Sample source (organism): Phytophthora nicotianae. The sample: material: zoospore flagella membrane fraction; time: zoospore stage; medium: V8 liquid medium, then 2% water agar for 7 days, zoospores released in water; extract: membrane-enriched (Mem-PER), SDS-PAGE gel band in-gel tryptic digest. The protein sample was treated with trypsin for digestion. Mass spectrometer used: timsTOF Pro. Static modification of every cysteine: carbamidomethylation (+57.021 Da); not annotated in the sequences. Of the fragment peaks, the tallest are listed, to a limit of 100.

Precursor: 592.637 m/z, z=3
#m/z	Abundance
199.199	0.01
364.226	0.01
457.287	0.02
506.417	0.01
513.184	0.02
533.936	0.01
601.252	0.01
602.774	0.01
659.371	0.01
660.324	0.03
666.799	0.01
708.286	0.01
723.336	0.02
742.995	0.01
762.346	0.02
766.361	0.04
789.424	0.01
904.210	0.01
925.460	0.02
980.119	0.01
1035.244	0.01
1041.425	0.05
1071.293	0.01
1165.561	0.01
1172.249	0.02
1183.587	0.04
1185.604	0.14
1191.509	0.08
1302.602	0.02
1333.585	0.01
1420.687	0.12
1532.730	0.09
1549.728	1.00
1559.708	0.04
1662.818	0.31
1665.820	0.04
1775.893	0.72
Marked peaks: 659.37 is y6, 925.46 is y8 +HQ(+0.98), 660.32 is y11 2+ +QHE, 1420.69 is y12 +T, 1549.73 is y13 +E, 1662.82 is y14 +I, 723.34 is b12 2+, 1302.60 is y11-NH3, 766.36 is y13-H2O 2+, 1775.89 is prec
Peptide candidates:
1. LIETQHEHQ(+0.98)AEQLAK 75%
2. LIETQ(+0.98)HEHQAEQLAK 20%
The site of the modification is ambiguous.
Measured neutral mass: 1774.889 Da